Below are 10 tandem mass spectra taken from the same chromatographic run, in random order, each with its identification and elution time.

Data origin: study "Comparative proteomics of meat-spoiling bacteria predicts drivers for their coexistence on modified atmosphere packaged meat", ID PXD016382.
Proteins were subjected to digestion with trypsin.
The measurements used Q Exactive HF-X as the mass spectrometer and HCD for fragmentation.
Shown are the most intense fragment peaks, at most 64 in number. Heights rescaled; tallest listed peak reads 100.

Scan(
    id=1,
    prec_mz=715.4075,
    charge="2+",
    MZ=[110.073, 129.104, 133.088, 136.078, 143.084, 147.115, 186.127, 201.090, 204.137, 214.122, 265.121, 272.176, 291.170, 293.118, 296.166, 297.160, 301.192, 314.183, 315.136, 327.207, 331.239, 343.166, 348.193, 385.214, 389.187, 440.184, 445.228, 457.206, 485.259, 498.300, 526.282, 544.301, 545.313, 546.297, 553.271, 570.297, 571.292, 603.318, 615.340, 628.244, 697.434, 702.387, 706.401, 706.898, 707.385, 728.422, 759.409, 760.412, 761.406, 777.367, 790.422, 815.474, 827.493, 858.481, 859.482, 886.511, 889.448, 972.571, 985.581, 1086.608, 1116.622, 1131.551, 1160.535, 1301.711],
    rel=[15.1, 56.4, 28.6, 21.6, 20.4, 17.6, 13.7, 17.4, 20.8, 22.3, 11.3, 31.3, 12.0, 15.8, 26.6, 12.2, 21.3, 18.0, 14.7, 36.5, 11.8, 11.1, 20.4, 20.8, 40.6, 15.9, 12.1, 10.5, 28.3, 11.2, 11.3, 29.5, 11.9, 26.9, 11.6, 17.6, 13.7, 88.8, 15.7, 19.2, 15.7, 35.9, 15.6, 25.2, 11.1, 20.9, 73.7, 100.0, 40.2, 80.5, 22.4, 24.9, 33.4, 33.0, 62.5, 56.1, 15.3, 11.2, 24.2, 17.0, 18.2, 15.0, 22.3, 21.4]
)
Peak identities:
* 147.115 = y1
* 204.137 = y2
* 291.170 = y3
* 348.193 = y4
* 546.297 = y6
* 603.318 = y7
* 702.387 = y8
* 815.474 = y9
* 886.511 = y10
* 985.581 = y11
* 1116.622 = y12
* 1301.711 = y14
* 186.127 = b2
* 314.183 = b3
* 445.228 = b4
* 544.301 = b5
* 615.340 = b6
* 728.422 = b7
* 827.493 = b8
* 129.104 = y1-H2O
* 297.160 = b3-NH3
* 706.401 = prec-H2O^2+
* 706.898 = prec-NH3^2+
Ranking:
#1 KGQMVALVGPTGSGK (confidence 0.99)
Probably co-isolated: AAAENIVPNTTGAAK, 2+, precursor 714.39. Ions: b2 143.084, b3 214.122, b4 343.166, b6 570.297, y8 759.409, y9 858.481
Recorded at 35.9 min

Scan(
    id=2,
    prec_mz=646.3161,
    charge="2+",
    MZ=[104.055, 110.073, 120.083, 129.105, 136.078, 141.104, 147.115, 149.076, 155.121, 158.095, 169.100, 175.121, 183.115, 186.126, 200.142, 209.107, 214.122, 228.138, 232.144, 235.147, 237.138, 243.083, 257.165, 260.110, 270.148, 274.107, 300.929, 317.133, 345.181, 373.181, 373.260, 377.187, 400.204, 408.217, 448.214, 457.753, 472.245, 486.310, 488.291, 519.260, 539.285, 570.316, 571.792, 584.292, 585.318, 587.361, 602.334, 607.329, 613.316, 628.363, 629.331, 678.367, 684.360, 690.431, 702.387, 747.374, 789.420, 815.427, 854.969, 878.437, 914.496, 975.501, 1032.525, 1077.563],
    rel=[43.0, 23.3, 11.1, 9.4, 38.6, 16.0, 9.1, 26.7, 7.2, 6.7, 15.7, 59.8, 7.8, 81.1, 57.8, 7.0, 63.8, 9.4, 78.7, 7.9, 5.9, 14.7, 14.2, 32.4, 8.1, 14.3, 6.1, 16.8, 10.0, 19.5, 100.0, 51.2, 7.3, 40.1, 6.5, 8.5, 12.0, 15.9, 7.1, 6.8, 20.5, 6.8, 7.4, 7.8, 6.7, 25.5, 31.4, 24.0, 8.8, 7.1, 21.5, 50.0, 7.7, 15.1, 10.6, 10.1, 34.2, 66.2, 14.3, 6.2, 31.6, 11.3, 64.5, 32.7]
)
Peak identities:
* 175.121 = y1
* 486.310 = y4
* 587.361 = y5
* 702.387 = y6
* 789.420 = y7
* 975.501 = y8
* 1032.525 = y9
* 260.110 = b2
* 317.133 = b3
* 158.095 = y1-NH3
* 571.792 = y10-H2O^2+
* 243.083 = b2-NH3
* 104.055 = Imm-M
Ranking:
#1 MQGWSDTPLTR (confidence 0.99)
Probably co-isolated: NVYVHAFLDGR, 2+, precursor 645.84. Ions: b2 214.122, y2 232.144, b3 377.187, y5 607.329, b5 613.316, y6 678.367, b6 684.360, y7 815.427, y8 914.496, y9 1077.563
Recorded at 44.1 min

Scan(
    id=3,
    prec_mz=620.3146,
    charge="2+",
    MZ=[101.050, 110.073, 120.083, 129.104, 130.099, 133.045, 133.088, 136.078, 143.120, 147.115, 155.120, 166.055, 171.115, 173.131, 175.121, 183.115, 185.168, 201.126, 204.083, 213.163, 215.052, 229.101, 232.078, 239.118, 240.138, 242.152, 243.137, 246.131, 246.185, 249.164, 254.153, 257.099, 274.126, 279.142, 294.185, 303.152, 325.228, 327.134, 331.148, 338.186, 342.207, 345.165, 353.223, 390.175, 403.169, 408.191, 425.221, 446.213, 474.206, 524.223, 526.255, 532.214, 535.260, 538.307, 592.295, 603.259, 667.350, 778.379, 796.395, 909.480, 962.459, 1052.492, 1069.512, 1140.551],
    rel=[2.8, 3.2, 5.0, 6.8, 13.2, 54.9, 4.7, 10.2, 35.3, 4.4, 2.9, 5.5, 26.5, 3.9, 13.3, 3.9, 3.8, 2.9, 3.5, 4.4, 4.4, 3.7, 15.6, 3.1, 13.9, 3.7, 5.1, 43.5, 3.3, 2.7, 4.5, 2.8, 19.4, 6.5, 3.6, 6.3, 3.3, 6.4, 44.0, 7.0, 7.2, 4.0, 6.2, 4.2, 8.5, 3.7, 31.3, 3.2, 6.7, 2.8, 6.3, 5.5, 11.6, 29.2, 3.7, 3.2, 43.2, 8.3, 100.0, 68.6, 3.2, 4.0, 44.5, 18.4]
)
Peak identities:
* 175.121 = y1
* 338.186 = y2
* 425.221 = y3
* 538.307 = y4
* 667.350 = y5
* 796.395 = y6
* 909.480 = y7
* 1069.512 = y8
* 535.260 = y8^2+
* 1140.551 = y9
* 171.115 = b2
* 331.148 = b3
* 408.191 = y3-NH3
* 778.379 = y6-H2O
* 1052.492 = y8-NH3
* 526.255 = y8-H2O^2+
* 143.120 = a2
* 303.152 = a3
* 173.131 = internal IS-CO
* 183.115 = internal IS-H2O
* 201.126 = internal IS
* 204.083 = internal AC[+57.0215]-CO
* 232.078 = internal AC[+57.0215]
* 243.137 = internal LE
* 246.131 = internal C[+57.0215]L-CO
* 274.126 = internal C[+57.0215]L
* 345.165 = internal AC[+57.0215]L
* 403.169 = internal C[+57.0215]LE
* 474.206 = internal AC[+57.0215]LE
* 532.214 = internal C[+57.0215]LEE
* 133.045 = Imm-C(cam)
* 136.078 = Imm-Y
Ranking:
#1 VAC[+57.0215]LEEISYR (confidence 0.99)
Recorded at 42.6 min

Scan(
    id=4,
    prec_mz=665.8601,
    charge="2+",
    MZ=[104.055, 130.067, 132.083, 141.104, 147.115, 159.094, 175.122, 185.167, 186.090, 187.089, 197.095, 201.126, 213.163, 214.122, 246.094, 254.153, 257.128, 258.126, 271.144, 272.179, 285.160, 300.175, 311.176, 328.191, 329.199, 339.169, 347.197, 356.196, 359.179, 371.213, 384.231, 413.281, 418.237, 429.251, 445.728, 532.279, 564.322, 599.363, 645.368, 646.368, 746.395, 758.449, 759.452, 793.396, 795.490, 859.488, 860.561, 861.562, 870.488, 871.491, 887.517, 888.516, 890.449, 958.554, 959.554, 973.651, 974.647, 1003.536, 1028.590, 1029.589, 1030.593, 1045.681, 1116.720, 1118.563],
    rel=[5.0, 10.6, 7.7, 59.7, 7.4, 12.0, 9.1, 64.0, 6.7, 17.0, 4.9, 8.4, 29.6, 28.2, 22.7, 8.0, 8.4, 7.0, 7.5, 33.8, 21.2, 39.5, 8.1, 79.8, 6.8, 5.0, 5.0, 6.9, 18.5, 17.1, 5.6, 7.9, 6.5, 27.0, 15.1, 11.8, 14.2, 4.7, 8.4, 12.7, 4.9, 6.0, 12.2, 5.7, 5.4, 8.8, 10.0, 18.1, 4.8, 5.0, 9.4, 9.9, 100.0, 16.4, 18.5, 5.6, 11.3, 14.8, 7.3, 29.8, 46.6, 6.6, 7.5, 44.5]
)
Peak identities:
* 175.122 = y1
* 564.322 = y4
* 793.396 = y6
* 890.449 = y7
* 445.728 = y7^2+
* 1003.536 = y8
* 1118.563 = y9
* 213.163 = b2
* 328.191 = b3
* 185.167 = a2
Ranking:
#1 LVDLPNDFLER (confidence 0.90)
Probably co-isolated: LWAAQLINAAEK, 2+, precursor 664.38. Ions: y1 147.115, b2 300.175, y3 347.197, b3 371.213, y4 418.237, y5 532.279, y6 645.368, y7 758.449, y10 1028.590
Recorded at 54.9 min

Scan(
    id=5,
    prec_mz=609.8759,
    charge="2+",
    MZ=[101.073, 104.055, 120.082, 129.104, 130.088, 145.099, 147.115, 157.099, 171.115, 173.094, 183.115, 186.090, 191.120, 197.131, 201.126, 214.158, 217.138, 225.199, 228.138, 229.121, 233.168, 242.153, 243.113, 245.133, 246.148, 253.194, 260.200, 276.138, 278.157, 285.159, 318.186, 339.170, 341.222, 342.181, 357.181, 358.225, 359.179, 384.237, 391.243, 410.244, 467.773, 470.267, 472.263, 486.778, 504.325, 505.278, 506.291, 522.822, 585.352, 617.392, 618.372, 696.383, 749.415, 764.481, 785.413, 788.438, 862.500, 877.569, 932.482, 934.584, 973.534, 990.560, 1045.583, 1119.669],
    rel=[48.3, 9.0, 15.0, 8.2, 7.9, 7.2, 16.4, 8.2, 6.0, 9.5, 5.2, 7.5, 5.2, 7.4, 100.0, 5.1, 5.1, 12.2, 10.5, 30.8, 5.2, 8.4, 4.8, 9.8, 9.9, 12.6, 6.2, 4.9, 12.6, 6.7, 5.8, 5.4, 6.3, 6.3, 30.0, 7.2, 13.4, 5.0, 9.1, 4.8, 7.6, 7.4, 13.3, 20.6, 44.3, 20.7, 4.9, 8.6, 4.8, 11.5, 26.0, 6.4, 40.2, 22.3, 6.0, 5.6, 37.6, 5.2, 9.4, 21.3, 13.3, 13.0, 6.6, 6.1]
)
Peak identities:
* 147.115 = y1
* 260.200 = y2
* 504.325 = y4
* 764.481 = y6
* 877.569 = y7
* 934.584 = y8
* 1119.669 = y10
* 157.099 = b2
* 285.159 = b3
* 342.181 = b4
* 130.088 = y1-NH3
* 129.104 = a2
* 243.113 = internal GQG
* 318.186 = internal GIF
* 101.073 = Imm-Q
* 120.082 = Imm-F
Ranking:
#1 VGQGIFLPFLK (confidence 0.99)
Recorded at 62.5 min

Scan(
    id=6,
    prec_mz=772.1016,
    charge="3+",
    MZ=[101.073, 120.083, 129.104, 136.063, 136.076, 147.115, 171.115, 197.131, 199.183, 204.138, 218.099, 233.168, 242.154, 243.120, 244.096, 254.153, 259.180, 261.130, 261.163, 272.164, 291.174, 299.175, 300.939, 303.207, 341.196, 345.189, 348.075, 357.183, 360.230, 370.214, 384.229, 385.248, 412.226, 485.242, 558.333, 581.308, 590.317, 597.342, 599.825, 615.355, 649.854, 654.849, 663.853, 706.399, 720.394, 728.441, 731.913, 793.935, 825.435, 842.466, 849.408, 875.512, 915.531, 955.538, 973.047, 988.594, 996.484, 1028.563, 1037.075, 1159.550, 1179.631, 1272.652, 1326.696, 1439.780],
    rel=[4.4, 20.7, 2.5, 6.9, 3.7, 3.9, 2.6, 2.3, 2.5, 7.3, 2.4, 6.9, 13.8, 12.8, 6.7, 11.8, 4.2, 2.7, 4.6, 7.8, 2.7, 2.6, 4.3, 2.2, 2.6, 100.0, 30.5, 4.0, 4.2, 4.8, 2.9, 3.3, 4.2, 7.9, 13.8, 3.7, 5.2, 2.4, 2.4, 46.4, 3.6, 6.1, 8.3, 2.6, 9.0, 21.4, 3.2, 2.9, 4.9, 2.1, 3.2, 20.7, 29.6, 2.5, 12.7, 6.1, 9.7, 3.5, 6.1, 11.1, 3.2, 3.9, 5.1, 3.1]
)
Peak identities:
* 147.115 = y1
* 204.138 = y2
* 303.207 = y3
* 360.230 = y4
* 558.333 = y6
* 615.355 = y7
* 728.441 = y8
* 875.512 = y9
* 988.594 = y10
* 915.531 = y18^2+
* 973.047 = y19^2+
* 1037.075 = y20^2+
* 242.154 = b3
* 370.214 = b4
* 485.242 = b5
* 825.435 = b8
* 1179.631 = b12
* 590.317 = b12^2+
* 1326.696 = b13
* 663.853 = b13^2+
* 1439.780 = b14
* 720.394 = b14^2+
* 793.935 = b15^2+
* 129.104 = y1-H2O
* 597.342 = y7-H2O
* 299.175 = y7-H2O^2+
* 1028.563 = y20-NH3^2+
* 581.308 = b12-H2O^2+
* 654.849 = b13-H2O^2+
* 101.073 = a2
* 171.115 = internal GL
* 233.168 = internal FL-CO
* 244.096 = internal QD
* 261.163 = internal FL
* 341.196 = internal PSR
* 357.183 = internal LQD
* 412.226 = internal PTGVG
* 120.083 = Imm-F
Ranking:
#1 AGLQDPSRPLGSFLFLGPTGVGK (confidence 0.99)
Probably co-isolated: GTILYFEDMDIVK, 2+, precursor 772.39. Ions: b3 272.164, b4 385.248, y8 996.484, y9 1159.550
Recorded at 59.4 min

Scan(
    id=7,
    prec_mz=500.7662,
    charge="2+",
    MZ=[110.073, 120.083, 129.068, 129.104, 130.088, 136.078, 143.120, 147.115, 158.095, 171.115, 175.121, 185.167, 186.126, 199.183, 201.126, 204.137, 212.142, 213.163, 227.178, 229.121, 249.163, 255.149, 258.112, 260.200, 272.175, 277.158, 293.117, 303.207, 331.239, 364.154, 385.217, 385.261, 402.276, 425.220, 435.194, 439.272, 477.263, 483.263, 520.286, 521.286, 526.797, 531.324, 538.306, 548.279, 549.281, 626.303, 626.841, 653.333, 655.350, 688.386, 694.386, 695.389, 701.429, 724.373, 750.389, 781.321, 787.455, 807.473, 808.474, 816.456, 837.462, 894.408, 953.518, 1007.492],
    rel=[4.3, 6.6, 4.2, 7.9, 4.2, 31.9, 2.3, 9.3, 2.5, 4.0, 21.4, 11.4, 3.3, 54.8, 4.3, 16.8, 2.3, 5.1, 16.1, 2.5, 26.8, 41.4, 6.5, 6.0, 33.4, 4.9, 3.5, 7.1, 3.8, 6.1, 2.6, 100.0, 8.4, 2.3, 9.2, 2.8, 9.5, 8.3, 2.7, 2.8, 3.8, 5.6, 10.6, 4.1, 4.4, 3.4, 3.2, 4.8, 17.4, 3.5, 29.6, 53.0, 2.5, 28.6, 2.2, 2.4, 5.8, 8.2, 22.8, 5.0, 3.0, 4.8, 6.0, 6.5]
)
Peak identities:
* 175.121 = y1
* 425.220 = y3
* 538.306 = y4
* 653.333 = y5
* 724.373 = y6
* 837.462 = y7
* 277.158 = b2
* 158.095 = y1-NH3
* 249.163 = a2
* 136.078 = Imm-Y
Ranking:
#1 YIADLSYR (confidence 0.99)
Recorded at 40.8 min

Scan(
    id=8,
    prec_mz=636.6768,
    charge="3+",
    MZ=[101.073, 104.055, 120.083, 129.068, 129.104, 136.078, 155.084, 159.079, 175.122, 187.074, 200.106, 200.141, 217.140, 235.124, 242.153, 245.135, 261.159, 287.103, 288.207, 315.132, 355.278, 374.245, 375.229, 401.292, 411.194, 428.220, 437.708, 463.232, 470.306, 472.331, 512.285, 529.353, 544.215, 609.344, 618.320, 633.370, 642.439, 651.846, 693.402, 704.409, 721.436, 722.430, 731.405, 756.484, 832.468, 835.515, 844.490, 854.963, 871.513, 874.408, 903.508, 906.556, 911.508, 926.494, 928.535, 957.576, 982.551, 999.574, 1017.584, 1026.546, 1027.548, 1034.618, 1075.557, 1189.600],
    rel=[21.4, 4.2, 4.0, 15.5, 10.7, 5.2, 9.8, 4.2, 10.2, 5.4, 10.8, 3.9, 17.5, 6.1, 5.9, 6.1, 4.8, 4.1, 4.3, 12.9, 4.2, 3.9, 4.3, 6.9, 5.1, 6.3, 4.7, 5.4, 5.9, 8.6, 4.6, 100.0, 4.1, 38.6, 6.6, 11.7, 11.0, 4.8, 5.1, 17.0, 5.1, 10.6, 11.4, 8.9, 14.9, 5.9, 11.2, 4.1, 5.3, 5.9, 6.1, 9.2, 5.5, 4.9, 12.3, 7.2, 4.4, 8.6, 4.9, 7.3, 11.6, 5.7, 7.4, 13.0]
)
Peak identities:
* 375.229 = y3
* 512.285 = y4
* 609.344 = y5
* 722.430 = y6
* 835.515 = y7
* 906.556 = y8
* 1034.618 = y9
* 854.963 = y15^2+
* 129.068 = b2
* 200.106 = b3
* 874.408 = b9
* 129.104 = y1-H2O
* 1017.584 = y9-NH3
* 101.073 = a2
* 104.055 = Imm-M
Ranking:
#1 AGAPTDM[+15.9949]TIQALLPHLDK (confidence 0.99)
Probably co-isolated: DAQLLLEDIGGK, 2+, precursor 636.35. Ions: b2 187.074, y3 261.159, b3 315.132, y4 374.245, b4 428.220, y6 618.320, y7 731.405, y8 844.490, y9 957.576
Recorded at 55.0 min

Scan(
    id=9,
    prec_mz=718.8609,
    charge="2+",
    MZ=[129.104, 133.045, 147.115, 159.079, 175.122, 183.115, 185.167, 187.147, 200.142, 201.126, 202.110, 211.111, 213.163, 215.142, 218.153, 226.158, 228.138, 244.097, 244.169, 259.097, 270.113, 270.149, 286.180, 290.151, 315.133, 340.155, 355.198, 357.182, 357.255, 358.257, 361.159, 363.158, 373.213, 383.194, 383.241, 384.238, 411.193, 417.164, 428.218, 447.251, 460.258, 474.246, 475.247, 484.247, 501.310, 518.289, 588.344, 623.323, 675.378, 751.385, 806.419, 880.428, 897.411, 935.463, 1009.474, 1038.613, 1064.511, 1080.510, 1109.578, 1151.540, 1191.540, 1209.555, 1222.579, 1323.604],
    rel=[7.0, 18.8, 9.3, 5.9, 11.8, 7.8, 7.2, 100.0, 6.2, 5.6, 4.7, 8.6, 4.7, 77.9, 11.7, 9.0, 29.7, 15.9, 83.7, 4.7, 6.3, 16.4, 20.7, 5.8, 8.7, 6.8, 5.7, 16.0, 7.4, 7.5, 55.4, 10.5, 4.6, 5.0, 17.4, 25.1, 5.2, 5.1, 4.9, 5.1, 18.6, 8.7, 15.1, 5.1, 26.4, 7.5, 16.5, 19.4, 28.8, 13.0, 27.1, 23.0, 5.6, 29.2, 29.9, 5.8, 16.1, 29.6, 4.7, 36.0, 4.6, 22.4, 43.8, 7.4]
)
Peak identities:
* 147.115 = y1
* 218.153 = y2
* 501.310 = y5
* 588.344 = y6
* 675.378 = y7
* 806.419 = y8
* 935.463 = y9
* 1064.511 = y10
* 1151.540 = y11
* 1222.579 = y12
* 215.142 = b2
* 286.180 = b3
* 373.213 = b4
* 129.104 = y1-H2O
* 200.142 = y2-H2O
* 201.126 = y2-NH3
* 484.247 = b5-H2O
* 187.147 = a2
* 159.079 = internal AS
* 259.097 = internal EE
Ranking:
#1 TLASEEMSSPSVAK (confidence 0.99)
Probably co-isolated: INEAEEQYGLDR, 2+, precursor 718.85. Ions: y1 175.122, b2 228.138, y2 290.151, b3 357.182, b4 428.218, y4 460.258, y5 623.323, y6 751.385, y7 880.428, y8 1009.474, y9 1080.510, y10 1209.555, y11 1323.604
Recorded at 36.1 min

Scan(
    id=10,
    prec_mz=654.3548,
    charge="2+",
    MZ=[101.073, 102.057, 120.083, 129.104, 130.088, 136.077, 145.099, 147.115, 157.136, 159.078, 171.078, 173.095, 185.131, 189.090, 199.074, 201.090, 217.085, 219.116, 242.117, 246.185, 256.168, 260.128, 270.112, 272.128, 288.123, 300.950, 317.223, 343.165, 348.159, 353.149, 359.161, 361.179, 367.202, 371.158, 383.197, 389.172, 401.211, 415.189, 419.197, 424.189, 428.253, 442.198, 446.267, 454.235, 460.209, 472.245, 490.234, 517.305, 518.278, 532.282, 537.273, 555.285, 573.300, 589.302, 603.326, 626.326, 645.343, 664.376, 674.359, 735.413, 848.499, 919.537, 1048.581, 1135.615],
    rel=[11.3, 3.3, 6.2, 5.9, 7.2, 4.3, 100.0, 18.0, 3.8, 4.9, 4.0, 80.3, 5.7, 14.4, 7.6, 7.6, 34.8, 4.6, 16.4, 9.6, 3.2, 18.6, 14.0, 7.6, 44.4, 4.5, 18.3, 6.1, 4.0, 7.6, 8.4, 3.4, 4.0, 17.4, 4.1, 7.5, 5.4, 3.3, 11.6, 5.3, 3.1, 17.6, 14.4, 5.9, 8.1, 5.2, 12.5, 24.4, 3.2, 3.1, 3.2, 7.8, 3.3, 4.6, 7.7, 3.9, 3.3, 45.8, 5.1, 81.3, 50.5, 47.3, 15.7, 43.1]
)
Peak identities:
* 147.115 = y1
* 246.185 = y2
* 317.223 = y3
* 446.267 = y4
* 517.305 = y5
* 664.376 = y6
* 735.413 = y7
* 848.499 = y8
* 919.537 = y9
* 1048.581 = y10
* 1135.615 = y11
* 173.095 = b2
* 260.128 = b3
* 389.172 = b4
* 460.209 = b5
* 573.300 = b6
* 129.104 = y1-H2O
* 130.088 = y1-NH3
* 428.253 = y4-H2O
* 242.117 = b3-H2O
* 371.158 = b4-H2O
* 442.198 = b5-H2O
* 555.285 = b6-H2O
* 626.326 = b7-H2O
* 145.099 = a2
* 361.179 = a4
* 645.343 = prec-H2O^2+
* 157.136 = internal AL-CO
* 159.078 = internal AS
* 185.131 = internal AL
* 189.090 = internal SE-CO
* 199.074 = internal SE-H2O
* 201.090 = internal EA
* 217.085 = internal SE
* 219.116 = internal AF
* 256.168 = internal ALA
* 270.112 = internal ASE-H2O
* 272.128 = internal AEA
* 288.123 = internal ASE
* 348.159 = internal FAE
* 359.161 = internal ASEA
* 401.211 = internal SEAL
* 419.197 = internal AFAE
* 102.057 = Imm-E
* 120.083 = Imm-F
Ranking:
#1 TASEALAFAEAVK (confidence 0.99)
Recorded at 50.8 min